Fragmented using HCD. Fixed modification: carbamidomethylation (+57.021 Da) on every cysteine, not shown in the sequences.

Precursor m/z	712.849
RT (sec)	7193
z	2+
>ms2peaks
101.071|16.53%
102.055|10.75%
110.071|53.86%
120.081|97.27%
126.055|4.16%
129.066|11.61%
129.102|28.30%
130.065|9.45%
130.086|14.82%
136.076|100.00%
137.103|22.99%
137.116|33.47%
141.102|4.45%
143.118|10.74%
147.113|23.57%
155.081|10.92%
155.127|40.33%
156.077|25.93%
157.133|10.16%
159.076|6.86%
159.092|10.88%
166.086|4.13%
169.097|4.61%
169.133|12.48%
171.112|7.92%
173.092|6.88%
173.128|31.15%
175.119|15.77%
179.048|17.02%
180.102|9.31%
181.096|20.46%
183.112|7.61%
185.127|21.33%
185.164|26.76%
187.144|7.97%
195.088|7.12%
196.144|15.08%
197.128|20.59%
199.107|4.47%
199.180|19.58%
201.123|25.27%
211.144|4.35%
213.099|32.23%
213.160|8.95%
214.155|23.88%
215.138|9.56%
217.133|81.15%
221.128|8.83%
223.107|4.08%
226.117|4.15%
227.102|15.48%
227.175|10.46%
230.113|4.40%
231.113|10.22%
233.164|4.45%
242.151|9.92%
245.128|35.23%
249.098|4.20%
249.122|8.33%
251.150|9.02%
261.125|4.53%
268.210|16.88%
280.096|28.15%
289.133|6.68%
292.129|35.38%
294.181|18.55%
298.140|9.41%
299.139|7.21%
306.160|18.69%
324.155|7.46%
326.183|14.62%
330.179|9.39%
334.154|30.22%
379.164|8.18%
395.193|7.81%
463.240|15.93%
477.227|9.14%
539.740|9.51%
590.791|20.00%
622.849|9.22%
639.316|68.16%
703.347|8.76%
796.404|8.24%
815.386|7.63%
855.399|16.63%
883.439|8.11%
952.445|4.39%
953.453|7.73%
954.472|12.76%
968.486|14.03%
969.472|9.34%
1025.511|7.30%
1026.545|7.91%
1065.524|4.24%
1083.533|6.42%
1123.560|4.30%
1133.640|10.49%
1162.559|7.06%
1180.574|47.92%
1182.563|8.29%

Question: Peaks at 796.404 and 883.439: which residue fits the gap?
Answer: Observed difference: 87.035. Matching residue: serine (S). Residue mass: 87.032.

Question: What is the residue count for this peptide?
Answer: 13 residues.

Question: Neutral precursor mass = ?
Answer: 1423.683 Da. Working: subtract the proton mass 1.00728 from the m/z, then multiply by 2.

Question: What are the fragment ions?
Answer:
136.076 → imm. Y
120.081 → imm. F
217.133 → a2
639.316 → y12^2
110.071 → imm. H
1180.574 → y11
245.128 → b2
213.099 → y2
156.077 → y1
590.791 → y11^2
463.240 → y4
326.183 → y3
954.472 → y9
102.055 → imm. E
298.140 → PEA internal
796.404 → y7
379.164 → ASGY internal
883.439 → y8
395.193 → PPEA internal
324.155 → PPE internal
195.088 → y2-18
1162.559 → y11-18
1083.533 → y10
1065.524 → y10-18

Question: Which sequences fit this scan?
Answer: FPPEASGYLHIGH (0.99)

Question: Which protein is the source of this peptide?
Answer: Bifunctional glutamate/proline--tRNA ligase (EPRS1, P07814), residues 202 to 214.

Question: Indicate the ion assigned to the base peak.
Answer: Peak m/z 136.076 -> imm. Y: the immonium ion of tyrosine.

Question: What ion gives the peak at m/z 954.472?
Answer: It is y9 at m/z 954.472: the last 9 residues (ASGYLHIGH), charge 1+.